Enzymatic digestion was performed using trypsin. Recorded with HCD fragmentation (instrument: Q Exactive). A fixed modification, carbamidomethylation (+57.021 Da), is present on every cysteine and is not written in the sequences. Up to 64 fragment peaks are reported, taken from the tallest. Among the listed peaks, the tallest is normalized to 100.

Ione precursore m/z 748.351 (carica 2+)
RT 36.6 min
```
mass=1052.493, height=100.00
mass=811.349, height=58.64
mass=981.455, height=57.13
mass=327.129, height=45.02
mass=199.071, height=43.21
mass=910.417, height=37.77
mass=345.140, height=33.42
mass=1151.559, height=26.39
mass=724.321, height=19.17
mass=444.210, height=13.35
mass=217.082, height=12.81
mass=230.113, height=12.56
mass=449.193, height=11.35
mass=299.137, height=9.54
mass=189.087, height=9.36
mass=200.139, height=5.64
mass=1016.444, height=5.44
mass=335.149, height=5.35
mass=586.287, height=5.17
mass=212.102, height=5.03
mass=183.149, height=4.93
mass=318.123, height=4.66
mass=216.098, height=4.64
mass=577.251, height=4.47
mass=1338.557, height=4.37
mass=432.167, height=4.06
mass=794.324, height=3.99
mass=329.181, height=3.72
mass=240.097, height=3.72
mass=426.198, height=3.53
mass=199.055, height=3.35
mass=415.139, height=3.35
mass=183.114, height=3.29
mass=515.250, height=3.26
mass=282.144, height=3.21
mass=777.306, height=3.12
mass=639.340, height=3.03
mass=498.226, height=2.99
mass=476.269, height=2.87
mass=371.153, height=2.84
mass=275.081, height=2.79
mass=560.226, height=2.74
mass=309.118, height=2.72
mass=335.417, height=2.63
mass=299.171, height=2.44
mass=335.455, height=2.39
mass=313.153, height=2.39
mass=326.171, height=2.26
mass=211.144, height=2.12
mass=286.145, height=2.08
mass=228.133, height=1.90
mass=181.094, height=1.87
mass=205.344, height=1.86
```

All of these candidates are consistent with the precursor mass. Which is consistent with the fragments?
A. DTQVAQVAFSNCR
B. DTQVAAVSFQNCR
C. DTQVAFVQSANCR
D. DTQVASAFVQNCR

DTQVAAVSFQNCR, labeled B. Matches among the b and y ions: 9 for A, 14 for B, 9 for C and 10 for D.

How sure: 0.99
Peak assignments:
  1052.493 y9
  811.349 y6
  981.455 y8
  327.129 b3-H2O
  199.071 b2-H2O
  910.417 y7
  345.140 b3
  1151.559 y10
  724.321 y5
  444.210 b4
  217.082 b2
  230.113 internal-TQ
  449.193 y3
  189.087 a2
  200.139 internal-QV-CO
  335.149 y2
  586.287 b6
  212.102 internal-TQ-H2O
  318.123 y2-NH3
  577.251 y4
  432.167 y3-NH3
  794.324 y6-NH3
  329.181 internal-TQV
  426.198 b4-H2O
  515.250 b5
  498.226 b5-NH3
  275.081 internal-NC
  560.226 y4-NH3
  299.171 internal-QVA
  228.133 internal-QV